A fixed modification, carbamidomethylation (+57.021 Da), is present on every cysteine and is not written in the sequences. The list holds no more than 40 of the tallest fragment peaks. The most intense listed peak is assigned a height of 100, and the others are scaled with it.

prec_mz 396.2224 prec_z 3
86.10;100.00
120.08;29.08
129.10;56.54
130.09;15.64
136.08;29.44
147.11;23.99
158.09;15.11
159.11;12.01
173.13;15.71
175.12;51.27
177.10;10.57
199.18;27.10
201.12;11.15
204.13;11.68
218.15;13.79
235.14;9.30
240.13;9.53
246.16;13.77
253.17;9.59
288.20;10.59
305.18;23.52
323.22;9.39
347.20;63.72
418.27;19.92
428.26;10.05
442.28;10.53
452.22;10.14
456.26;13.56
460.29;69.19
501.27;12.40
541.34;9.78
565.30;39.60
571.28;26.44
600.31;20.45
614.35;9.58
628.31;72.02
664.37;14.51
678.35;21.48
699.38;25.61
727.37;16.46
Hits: {"LRGEN[+0.9840]GVLTAR": 0.99}
Modifications: deamidation on N5; Chemical formula: C49H87N17O17; Monoisotopic mass: 1185.6466 Da; Source protein: Envoplakin (Evpl, Q9D952); Location: 1043-1053; Organism: Mus musculus; Neutral mass: 1185.645 Da
Peaks accounted for: {"86.10": "imm L/I", "158.09": "y1-NH3", "175.12": "y1", "246.16": "y2", "253.17": "b2-NH3", "347.20": "y3", "428.26": "a4", "442.28": "y4-H2O", "456.26": "b4", "460.29": "y4", "541.34": "y5-H2O", "571.28": "b5", "600.31": "a6", "628.31": "b6", "699.38": "a7", "727.37": "b7"}

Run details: The sample material stems from Mus musculus. Experimental condition: material: keratinocytes; genotype: Cre-inducible TurboID-MAP3K1 transgenic. Digested with trypsin. The instrument in this experiment was Orbitrap Eclipse; ions were fragmented by HCD.